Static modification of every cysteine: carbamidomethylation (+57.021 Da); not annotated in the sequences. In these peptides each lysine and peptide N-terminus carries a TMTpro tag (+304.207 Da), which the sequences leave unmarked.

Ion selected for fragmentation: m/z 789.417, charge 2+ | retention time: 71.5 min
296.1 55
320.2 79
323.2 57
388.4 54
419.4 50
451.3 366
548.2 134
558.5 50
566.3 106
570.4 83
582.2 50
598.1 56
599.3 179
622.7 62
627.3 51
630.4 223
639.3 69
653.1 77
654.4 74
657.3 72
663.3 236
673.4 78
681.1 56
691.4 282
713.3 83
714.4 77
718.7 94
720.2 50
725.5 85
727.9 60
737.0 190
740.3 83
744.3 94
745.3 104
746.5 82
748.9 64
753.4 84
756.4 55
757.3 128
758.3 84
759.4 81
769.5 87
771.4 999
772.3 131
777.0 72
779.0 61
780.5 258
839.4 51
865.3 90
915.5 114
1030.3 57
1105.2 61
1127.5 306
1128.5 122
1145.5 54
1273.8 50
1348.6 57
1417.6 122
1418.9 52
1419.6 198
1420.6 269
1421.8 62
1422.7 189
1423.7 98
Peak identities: y1 +K at 451.3, y2 +D at 566.3, y3 +F at 713.3, y5 +TT at 915.5, b1 +N at 419.4, b2 +E at 548.2, b3 +D at 663.3, b5 +TT at 865.3, b7 +FD at 1127.5, precursor-H2O++ at 780.5, b7 isotope at 1128.5
Assignment: NEDTTFDK
Assignment confidence: near certain, 99%
Other contenders: none
Formula: C56[13C]14H110N12[15N]4O24 | Bond coverage: 6 of 7 | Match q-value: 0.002 | Species: Homo sapiens | Measured neutral mass: 1576.819 Da

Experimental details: Sample origin: Homo sapiens. Sample details: strain: HEK293; material: streptavidin pulldown of cell lysate; extract: biotinylated proteins (BASU proximity labelling, streptavidin enrichment); mixed conditions: ZIKV sfRNA-BoxB or control RNA motif, Zika virus or mock infection. Digest: trypsin. Fragment spectra were generated by CID and measured on Q Exactive HF. The fragment scans are low resolution (about ±0.5 m/z).